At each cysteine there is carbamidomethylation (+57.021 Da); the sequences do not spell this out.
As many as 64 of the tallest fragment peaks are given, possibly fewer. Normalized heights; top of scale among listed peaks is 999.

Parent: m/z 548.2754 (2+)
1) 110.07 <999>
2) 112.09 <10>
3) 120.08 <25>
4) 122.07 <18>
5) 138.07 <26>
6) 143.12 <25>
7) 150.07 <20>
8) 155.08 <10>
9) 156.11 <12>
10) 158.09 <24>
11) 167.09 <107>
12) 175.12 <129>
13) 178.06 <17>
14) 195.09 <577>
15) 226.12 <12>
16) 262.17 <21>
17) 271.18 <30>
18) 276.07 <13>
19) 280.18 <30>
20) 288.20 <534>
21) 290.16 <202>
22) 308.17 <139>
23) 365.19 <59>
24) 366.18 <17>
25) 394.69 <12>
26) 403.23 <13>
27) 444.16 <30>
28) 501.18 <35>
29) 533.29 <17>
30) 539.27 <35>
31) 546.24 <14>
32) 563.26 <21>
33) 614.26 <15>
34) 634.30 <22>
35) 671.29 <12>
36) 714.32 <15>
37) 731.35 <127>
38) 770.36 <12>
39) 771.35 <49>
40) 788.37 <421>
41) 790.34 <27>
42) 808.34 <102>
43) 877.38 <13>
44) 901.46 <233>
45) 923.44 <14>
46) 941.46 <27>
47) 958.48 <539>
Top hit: HGIGPACDLR [secure, 99%]
Formula: C45H74N16O14S
From protein: Triacylglycerol hydrolase DDHD2 (DDHD2, O94830)
Neutral mass: 1094.536 Da
Termini: one end was not made by the enzyme
Order not shown by the fragments: none
Ions assigned: H immonium = 110.07 | R-NH3 immonium = 112.09 | internal-GP = 155.08 | y1-NH3 = 158.09 | a2 = 167.09 | y1 = 175.12 | b2 = 195.09 | internal-GPA = 226.12 | y2-NH3 = 271.18 | internal-CD = 276.07 | a3 = 280.18 | y2 = 288.20 | b3-H2O = 290.16 | b3 = 308.17 | b4 = 365.19 | y6++ = 366.18 | y7++ = 394.69 | y3 = 403.23 | internal-PACD = 444.16 | b6 = 533.29 | precursor-H2O++ = 539.27 | y4-NH3 = 546.24 | y4 = 563.26 | y5 = 634.30 | y6-NH3 = 714.32 | y6 = 731.35 | y7-H2O = 770.36 | y7-NH3 = 771.35 | y7 = 788.37 | b8-H2O = 790.34 | b8 = 808.34 | y8 = 901.46 | y9-NH3 = 941.46 | y9 = 958.48

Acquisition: Material from Homo sapiens was analysed. Sample conditions: strain: 293T; material: cell lysate; genotype: FLAG-DDHD2 overexpression; treatment: oleic acid; extract: anti-FLAG immunoprecipitation. Digested with trypsin. The measurements used Orbitrap Fusion Lumos as the mass spectrometer and HCD for fragmentation.